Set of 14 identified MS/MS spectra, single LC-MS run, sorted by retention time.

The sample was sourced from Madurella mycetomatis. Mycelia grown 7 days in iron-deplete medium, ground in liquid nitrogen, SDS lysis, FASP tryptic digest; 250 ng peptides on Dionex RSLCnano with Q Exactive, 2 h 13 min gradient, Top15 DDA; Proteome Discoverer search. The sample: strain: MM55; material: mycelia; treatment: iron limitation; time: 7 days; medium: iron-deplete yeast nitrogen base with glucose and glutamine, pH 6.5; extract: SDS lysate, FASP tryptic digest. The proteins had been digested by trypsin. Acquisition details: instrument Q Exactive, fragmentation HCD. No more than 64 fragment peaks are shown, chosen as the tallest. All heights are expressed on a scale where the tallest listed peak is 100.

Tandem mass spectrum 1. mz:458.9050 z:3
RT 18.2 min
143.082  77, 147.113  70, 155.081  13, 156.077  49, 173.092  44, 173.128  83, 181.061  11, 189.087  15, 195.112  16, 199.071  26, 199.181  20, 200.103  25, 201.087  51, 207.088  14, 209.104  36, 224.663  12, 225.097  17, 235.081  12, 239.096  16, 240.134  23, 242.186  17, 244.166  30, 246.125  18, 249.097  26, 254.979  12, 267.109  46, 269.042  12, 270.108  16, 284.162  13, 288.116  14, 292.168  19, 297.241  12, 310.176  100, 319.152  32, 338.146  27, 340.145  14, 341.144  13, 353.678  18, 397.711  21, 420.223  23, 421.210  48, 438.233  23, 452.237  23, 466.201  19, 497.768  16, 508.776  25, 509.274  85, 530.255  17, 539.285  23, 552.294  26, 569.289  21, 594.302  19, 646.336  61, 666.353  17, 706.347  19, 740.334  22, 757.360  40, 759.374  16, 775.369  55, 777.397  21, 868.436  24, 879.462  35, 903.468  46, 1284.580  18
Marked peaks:
* 147.113 = y(1) +K
* 310.176 = y(2) +Y
* 438.233 = y(3) +Q
* 509.274 = y(4) +A
* 646.336 = y(5) +H
* 775.369 = y(6) +E
* 903.468 = y(7) +K
* 452.237 = y(7)++
* 508.776 = y(8)++ +L
* 552.294 = y(9)++ +S
* 143.082 = b(2) +AA
* 292.168 = y(2)-H2O
* 420.223 = y(3)-H2O
* 421.210 = y(3)-NH3
* 757.360 = y(6)-H2O
* 341.144 = b(4)-H2O
* 270.108 = internal AES-H2O
* 288.116 = internal AES
* 338.146 = internal EHA
* 466.201 = internal EHAQ
Likeliest peptide: AAESLKEHAQYK
Confidence: near certain
Runners-up: none
Precursor mass error: -0.6 ppm
Cleavages seen: 10 of 11
Source protein: protein disulfide-isomerase (MMYC01_203543, A0A175WBI8)

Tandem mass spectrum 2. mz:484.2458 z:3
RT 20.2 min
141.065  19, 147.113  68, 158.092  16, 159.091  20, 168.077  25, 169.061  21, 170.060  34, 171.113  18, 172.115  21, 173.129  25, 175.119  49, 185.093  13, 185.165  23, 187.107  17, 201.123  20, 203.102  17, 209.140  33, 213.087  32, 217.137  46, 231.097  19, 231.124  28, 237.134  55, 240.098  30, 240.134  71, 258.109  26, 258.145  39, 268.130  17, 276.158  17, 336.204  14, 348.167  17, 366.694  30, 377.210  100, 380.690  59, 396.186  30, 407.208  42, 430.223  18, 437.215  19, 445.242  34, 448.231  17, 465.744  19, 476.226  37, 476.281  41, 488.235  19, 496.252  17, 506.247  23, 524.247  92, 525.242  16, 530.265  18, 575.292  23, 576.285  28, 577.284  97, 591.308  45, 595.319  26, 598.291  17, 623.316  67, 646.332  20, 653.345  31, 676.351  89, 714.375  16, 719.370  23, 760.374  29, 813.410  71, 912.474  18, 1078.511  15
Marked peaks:
* 175.119 = y(1) +R
* 377.210 = y(3) +TT
* 476.281 = y(4) +V
* 591.308 = y(5) +D
* 719.370 = y(7) +GA
* 1078.511 = y(10) +EET
* 488.235 = b(9)++
* 158.092 = y(1)-NH3
* 217.137 = a(2)
Likeliest peptide: MIKEETGADVTTR
Confidence: near certain
Runners-up: none
Precursor mass error: +1.5 ppm
Cleavages seen: 6 of 12
Source protein: K Homology domain-containing protein (MMYC01_201402, A0A175WCJ2)

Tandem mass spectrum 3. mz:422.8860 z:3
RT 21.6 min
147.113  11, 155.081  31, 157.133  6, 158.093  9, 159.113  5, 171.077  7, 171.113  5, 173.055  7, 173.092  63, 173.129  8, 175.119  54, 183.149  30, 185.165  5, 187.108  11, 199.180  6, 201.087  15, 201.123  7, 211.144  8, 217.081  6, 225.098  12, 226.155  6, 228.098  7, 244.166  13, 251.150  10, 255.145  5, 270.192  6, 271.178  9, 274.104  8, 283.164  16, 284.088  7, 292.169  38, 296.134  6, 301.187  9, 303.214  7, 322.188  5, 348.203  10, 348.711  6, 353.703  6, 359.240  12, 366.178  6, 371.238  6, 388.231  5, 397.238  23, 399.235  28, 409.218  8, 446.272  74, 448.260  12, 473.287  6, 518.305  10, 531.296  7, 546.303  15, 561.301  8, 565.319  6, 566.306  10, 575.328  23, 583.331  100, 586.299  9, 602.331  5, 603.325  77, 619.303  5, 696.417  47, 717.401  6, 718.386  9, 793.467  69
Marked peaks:
* 175.119 = y(1) +R
* 359.240 = y(3) +AI
* 446.272 = y(4) +S
* 583.331 = y(5) +H
* 292.169 = y(5)++
* 696.417 = y(6) +L
* 348.711 = y(6)++
* 793.467 = y(7) +P
* 397.238 = y(7)++
* 201.087 = b(2) +AE
* 158.093 = y(1)-NH3
* 270.192 = y(2)-H2O
* 271.178 = y(2)-NH3
* 565.319 = y(5)-H2O
* 566.306 = y(5)-NH3
* 283.164 = y(5)-H2O++
* 388.231 = y(7)-H2O++
* 173.092 = a(2)
* 173.055 = internal GD
* 183.149 = internal PL-CO
* 211.144 = internal PL
* 217.081 = internal DT
* 225.098 = internal HS
* 251.150 = internal LH
* 274.104 = internal GDT
* 296.134 = internal HSA
* 348.203 = internal PLH
* 409.218 = internal LHSA
Likeliest peptide: AEGDTPLHSAIR
Confidence: near certain
Runners-up: none
Precursor mass error: -0.2 ppm
Cleavages seen: 7 of 11
Source protein: Ankyrin repeat domain-containing protein 1 (MMYC01_203871, A0A175W7L1)

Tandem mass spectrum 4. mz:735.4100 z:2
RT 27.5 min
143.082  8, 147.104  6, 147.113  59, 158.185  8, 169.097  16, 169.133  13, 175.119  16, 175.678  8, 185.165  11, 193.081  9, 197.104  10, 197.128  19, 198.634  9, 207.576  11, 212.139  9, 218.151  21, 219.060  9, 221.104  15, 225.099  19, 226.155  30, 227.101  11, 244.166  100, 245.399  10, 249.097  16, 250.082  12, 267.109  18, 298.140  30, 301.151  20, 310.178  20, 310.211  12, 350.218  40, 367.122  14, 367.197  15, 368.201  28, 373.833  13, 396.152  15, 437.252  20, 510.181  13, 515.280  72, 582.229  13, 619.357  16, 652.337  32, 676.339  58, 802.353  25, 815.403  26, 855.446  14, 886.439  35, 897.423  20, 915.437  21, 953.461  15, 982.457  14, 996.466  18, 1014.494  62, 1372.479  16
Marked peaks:
* 147.113 = y(1) +K
* 244.166 = y(2) +P
* 350.218 = b(3) +VIH
* 437.252 = b(4) +S
* 652.337 = b(6) +SQ
* 815.403 = b(7) +Y
* 886.439 = b(8) +A
* 1014.494 = b(9) +Q
* 226.155 = y(2)-H2O
* 185.165 = a(2)
* 310.211 = internal LVP
Likeliest peptide: VIHSSQYAQLVPK
Confidence: near certain
Runners-up: none
Precursor mass error: +1.1 ppm
Cleavages seen: 8 of 12
Source protein: L-ornithine N(5)-monooxygenase [NAD(P)H] (MMYC01_200892, A0A175WGD7)

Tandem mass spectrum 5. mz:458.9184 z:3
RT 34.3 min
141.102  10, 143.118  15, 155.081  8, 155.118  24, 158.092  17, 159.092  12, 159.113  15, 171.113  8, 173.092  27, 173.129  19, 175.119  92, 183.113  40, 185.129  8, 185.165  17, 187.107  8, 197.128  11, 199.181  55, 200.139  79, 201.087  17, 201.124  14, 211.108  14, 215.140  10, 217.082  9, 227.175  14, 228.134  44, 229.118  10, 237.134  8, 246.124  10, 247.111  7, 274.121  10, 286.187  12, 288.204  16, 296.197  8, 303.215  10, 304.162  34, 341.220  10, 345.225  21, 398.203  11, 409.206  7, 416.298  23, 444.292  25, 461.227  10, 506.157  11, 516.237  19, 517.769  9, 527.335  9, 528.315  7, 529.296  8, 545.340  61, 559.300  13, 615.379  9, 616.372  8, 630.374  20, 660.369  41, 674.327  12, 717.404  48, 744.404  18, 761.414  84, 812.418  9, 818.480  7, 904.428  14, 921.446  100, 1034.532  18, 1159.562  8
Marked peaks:
* 175.119 = y(1) +R
* 303.215 = y(2) +K
* 416.298 = y(3) +L
* 545.340 = y(4) +E
* 660.369 = y(5) +D
* 761.414 = y(6) +T
* 921.446 = y(7) +C[Carbamidomethyl]
* 461.227 = y(7)++
* 1034.532 = y(8) +L
* 517.769 = y(8)++
* 227.175 = b(2) +IL
* 341.220 = b(3) +N
* 158.092 = y(1)-NH3
* 286.187 = y(2)-NH3
* 200.139 = y(3)-NH3++
* 527.335 = y(4)-H2O
* 528.315 = y(4)-NH3
* 904.428 = y(7)-NH3
* 199.181 = a(2)
* 217.082 = internal TD
* 228.134 = internal LN
* 274.121 = internal LC[Carbamidomethyl]
* 506.157 = internal C[Carbamidomethyl]TDE
Likeliest peptide: ILNLC[Carbamidomethyl]TDELKR
Confidence: near certain
Runners-up: none
Precursor mass error: -0.2 ppm
Cleavages seen: 9 of 10
Source protein: Proteasome subunit beta (MMYC01_206607, A0A175VWG0)

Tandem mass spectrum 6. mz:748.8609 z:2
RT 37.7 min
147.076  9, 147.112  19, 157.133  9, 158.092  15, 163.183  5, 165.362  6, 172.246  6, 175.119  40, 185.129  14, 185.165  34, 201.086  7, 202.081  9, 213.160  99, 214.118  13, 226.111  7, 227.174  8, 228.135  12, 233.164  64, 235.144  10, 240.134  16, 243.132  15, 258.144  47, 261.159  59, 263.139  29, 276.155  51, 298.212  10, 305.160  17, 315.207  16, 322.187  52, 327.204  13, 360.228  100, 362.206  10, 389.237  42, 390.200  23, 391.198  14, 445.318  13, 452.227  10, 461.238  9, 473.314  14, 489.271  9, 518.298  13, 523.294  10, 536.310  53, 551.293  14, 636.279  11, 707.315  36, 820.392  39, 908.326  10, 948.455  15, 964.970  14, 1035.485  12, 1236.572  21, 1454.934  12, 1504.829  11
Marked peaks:
* 175.119 = y(1) +R
* 636.279 = y(6)
* 707.315 = y(7) +A
* 820.392 = y(8) +L
* 948.455 = y(9) +Q
* 1035.485 = y(10) +S
* 1236.572 = y(12) +SN
* 261.159 = b(2) +FL
* 158.092 = y(1)-NH3
* 233.164 = a(2)
Likeliest peptide: FLSNSQLASAGMDR
Confidence: near certain
Runners-up: none
Precursor mass error: -1.1 ppm
Cleavages seen: 7 of 13
Source protein: Ribosome biogenesis protein YTM1 (YTM1, A0A175VNU1)

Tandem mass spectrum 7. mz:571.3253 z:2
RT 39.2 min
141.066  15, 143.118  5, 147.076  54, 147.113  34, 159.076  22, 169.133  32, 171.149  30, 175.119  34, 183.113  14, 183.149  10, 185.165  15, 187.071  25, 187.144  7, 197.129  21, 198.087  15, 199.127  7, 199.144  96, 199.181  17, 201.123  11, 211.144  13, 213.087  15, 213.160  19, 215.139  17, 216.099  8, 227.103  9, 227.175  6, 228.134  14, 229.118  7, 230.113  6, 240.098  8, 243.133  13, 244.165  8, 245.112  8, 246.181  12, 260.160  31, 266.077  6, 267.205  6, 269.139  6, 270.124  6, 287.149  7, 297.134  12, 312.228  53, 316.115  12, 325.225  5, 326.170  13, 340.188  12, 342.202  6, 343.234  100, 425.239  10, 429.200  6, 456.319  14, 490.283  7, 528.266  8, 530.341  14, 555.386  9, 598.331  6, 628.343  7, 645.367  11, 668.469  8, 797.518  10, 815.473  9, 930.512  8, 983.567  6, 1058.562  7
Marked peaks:
* 147.113 = y(1) +K
* 246.181 = y(2) +V
* 343.234 = y(3) +P
* 456.319 = y(4) +I
* 555.386 = y(5) +V
* 668.469 = y(6) +I
* 797.518 = y(7) +E
* 983.567 = y(9) +GE
* 159.076 = b(2) +GT
* 216.099 = b(3) +G
* 325.225 = y(3)-H2O
* 141.066 = b(2)-H2O
* 198.087 = b(3)-H2O
* 316.115 = internal GEE
* 342.202 = internal EIV
* 429.200 = internal GEEI
Likeliest peptide: GTGEEIVIPVK
Confidence: near certain
Runners-up: none
Precursor mass error: -2.6 ppm
Cleavages seen: 9 of 10
Source protein: Aconitate hydratase, mitochondrial (MMYC01_202252, A0A175WAP8)

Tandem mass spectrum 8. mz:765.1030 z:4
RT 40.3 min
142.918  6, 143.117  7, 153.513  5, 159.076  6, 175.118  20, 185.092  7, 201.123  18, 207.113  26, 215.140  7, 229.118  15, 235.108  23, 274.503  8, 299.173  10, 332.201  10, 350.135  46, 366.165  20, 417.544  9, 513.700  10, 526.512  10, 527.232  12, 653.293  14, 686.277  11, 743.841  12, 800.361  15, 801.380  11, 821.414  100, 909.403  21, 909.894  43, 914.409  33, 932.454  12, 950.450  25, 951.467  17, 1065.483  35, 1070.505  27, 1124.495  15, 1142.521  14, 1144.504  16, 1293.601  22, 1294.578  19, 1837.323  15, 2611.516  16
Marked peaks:
* 175.118 = y(1) +R
* 653.293 = y(5)
* 800.361 = y(6) +F
* 914.409 = y(7) +N
* 1070.505 = y(9) +GV
* 686.277 = b(7)
* 743.841 = b(16)++
* 909.403 = b(19)++ +DTD
* 527.232 = y(9)-NH3++
* 1124.495 = y(10)-NH3
Likeliest peptide: AGGRDNDKGTGASALDDTDVAGVNFNNYSR
Confidence: very likely
Runners-up: none
Precursor mass error: +0.3 ppm
Cleavages seen: 8 of 29
Source protein: RNA-binding protein rsd1 (MMYC01_201203, A0A175WFG6)

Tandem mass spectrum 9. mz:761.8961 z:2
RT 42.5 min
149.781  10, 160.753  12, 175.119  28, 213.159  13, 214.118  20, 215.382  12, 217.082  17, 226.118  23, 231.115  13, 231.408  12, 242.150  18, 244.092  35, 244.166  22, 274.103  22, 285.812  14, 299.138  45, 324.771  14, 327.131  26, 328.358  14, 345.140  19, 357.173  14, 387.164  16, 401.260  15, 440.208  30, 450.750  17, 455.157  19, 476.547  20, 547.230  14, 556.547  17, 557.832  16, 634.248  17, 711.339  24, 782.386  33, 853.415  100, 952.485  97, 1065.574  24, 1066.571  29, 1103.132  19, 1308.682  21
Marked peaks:
* 175.119 = y(1) +R
* 711.339 = y(6)
* 782.386 = y(7) +A
* 853.415 = y(8) +A
* 952.485 = y(9) +V
* 1065.574 = y(10) +L
* 440.208 = b(5)-H2O
* 214.118 = internal AAA
* 242.150 = internal GAL
* 244.092 = internal DGA
* 274.103 = internal TDG
* 345.140 = internal TDGA
* 1066.571 = y(10) iso1
Likeliest peptide: ITDGALVAAATYSNR
Confidence: very likely
Runners-up: none
Precursor mass error: -0.7 ppm
Cleavages seen: 6 of 14
Source protein: Heat shock protein 78, mitochondrial (MMYC01_203000, A0A175W7R9)

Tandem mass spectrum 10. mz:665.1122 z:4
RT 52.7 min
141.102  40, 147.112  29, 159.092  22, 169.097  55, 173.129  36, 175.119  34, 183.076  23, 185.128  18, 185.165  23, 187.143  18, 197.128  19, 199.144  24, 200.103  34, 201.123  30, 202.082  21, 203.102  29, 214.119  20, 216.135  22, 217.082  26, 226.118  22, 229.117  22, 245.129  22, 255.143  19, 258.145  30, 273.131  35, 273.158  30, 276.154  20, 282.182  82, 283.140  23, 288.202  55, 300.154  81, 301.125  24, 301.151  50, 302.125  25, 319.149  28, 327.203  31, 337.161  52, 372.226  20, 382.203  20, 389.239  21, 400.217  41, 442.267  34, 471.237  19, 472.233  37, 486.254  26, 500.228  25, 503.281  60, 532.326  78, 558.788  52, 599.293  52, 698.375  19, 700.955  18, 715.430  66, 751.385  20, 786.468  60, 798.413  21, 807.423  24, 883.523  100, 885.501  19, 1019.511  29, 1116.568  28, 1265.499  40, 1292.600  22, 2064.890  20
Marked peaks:
* 147.112 = y(1) +K
* 276.154 = y(2) +E
* 389.239 = y(3) +L
* 503.281 = y(4) +N
* 715.430 = y(6) +LV
* 786.468 = y(7) +A
* 883.523 = y(8) +P
* 442.267 = y(8)++
* 200.103 = b(2) +AQ
* 337.161 = b(3) +H
* 500.228 = b(4) +Y
* 599.293 = b(5) +V
* 258.145 = y(2)-H2O
* 486.254 = y(4)-NH3
* 183.076 = b(2)-NH3
* 319.149 = b(3)-H2O
* 472.233 = a(4)
* 282.182 = internal PAL
* 327.203 = internal LVN
* 471.237 = internal HYVA
Likeliest peptide: AQHYVAQLDKELSKYPALVNLEK
Confidence: near certain
Runners-up: none
Precursor mass error: -1.0 ppm
Cleavages seen: 11 of 22
Source protein: Protein YOP1 (MMYC01_201445, A0A175W4R3)

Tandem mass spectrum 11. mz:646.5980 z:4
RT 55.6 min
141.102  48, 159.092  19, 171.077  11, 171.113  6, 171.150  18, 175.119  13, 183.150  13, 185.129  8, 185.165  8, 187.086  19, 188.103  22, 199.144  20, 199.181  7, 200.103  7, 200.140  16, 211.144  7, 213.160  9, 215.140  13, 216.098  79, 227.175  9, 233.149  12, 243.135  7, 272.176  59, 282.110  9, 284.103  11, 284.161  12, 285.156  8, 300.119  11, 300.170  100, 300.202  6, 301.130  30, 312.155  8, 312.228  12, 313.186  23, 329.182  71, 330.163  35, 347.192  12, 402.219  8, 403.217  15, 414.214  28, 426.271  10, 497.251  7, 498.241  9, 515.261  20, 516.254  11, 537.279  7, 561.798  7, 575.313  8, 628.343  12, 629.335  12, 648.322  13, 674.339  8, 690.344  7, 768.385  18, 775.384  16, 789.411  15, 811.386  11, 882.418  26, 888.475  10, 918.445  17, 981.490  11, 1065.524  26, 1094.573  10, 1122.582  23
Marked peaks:
* 175.119 = y(1) +R
* 537.279 = y(5)
* 674.339 = y(6) +H
* 775.384 = y(7) +T
* 888.475 = y(8) +L
* 1122.582 = y(10) +PH
* 561.798 = y(10)++
* 768.385 = y(15)++
* 185.129 = b(2) +LA
* 313.186 = b(3) +Q
* 426.271 = b(4) +L
* 1094.573 = b(22)-NH3++
Likeliest peptide: LAQLLPLPSDPGASTPHLTHTGFGR
Confidence: very likely
Runners-up: none
Precursor mass error: +0.9 ppm
Cleavages seen: 10 of 24
Source protein: Phosphoribosylformylglycinamidine synthase (MMYC01_209723, A0A175VPN0)

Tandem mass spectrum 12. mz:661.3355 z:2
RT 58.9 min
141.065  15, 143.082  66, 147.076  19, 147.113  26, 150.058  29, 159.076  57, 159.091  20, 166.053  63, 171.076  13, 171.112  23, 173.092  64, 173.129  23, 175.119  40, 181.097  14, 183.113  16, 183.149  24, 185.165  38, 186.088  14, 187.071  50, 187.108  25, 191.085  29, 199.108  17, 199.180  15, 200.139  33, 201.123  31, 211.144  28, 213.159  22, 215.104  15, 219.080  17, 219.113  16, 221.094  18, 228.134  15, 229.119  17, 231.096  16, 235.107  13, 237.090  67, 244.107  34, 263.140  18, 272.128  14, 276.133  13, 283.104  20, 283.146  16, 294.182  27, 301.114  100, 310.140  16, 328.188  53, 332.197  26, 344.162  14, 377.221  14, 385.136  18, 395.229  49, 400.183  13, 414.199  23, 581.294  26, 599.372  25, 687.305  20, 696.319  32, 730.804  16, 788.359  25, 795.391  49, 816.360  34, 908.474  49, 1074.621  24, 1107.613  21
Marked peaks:
* 147.113 = y(1) +K
* 294.182 = y(2) +F
* 395.229 = y(3) +T
* 581.294 = y(5) +AD
* 696.319 = y(6) +D
* 795.391 = y(7) +V
* 908.474 = y(8) +L
* 187.071 = b(2) +DA
* 301.114 = b(3) +N
* 414.199 = b(4) +I
* 377.221 = y(3)-H2O
* 283.104 = b(3)-H2O
* 159.076 = a(2)
* 328.188 = internal LVD
Likeliest peptide: DANILVDADTFK
Confidence: near certain
Runners-up: none
Precursor mass error: +0.2 ppm
Cleavages seen: 9 of 11
Source protein: Altered inheritance of mitochondria protein 9, mitochondrial (MMYC01_206695, A0A175W2R7)

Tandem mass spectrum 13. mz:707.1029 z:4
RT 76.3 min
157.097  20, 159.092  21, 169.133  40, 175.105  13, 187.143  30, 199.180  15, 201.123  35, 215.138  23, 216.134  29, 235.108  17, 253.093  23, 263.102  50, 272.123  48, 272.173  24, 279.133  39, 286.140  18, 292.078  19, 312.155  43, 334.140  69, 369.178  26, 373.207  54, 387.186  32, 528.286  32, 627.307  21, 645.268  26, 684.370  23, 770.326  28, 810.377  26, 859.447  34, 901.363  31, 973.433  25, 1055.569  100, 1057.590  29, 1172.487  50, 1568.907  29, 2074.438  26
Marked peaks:
* 373.207 = y(3) +PEK
* 859.447 = y(8)
* 1055.569 = y(10) +PV
* 528.286 = y(10)++
* 292.078 = b(2) +MC[Carbamidomethyl]
* 770.326 = b(6)
* 901.363 = b(7) +M
* 1172.487 = b(10) +AEA
* 272.123 = internal AEA
* 286.140 = internal GDI
* 312.155 = internal PVD
* 387.186 = internal GDIT
Likeliest peptide: MC[Carbamidomethyl]LIHDMAEAIVGDITPVDGVSKPEK
Confidence: very likely
Runners-up: none
Precursor mass error: +0.6 ppm
Cleavages seen: 7 of 25
Source protein: 5'-deoxynucleotidase (MMYC01_208978, A0A175VRS7)

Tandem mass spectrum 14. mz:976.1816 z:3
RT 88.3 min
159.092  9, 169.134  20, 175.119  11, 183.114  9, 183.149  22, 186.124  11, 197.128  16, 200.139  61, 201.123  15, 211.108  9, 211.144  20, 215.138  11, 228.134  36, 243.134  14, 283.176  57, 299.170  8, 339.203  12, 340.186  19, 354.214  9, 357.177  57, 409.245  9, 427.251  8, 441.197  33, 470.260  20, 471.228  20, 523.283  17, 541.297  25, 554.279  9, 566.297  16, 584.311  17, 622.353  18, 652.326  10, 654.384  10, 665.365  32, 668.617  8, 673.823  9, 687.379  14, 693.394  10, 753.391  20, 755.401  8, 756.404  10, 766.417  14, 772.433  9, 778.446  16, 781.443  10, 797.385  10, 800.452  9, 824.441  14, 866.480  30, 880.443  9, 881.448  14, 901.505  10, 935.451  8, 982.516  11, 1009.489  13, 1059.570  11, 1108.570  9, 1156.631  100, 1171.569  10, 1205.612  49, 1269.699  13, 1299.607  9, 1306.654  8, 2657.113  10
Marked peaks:
* 409.245 = y(3) +YVK
* 523.283 = y(4) +N
* 652.326 = y(5) +E
* 880.443 = y(7) +DI
* 1009.489 = y(8) +E
* 1108.570 = y(9) +V
* 1205.612 = y(10) +P
* 228.134 = b(2) +NI
* 357.177 = b(3) +E
* 470.260 = b(4) +I
* 541.297 = b(5) +A
* 654.384 = b(6) +I
* 211.108 = b(2)-NH3
* 200.139 = a(2)
* 283.176 = internal PGK
* 340.186 = internal PIE
* 354.214 = internal APGK
* 441.197 = internal PVED
* 471.228 = internal PIEM
* 554.279 = internal PVEDI
* 584.311 = internal PIEML
* 622.353 = internal PGKPIE
Likeliest peptide: NIEIAIMAPGKPIEMLPVEDIENYVK
Confidence: very likely
Runners-up: none
Precursor mass error: -0.1 ppm
Cleavages seen: 12 of 25
Source protein: Proteasome subunit alpha type (MMYC01_201185, A0A175WFZ3)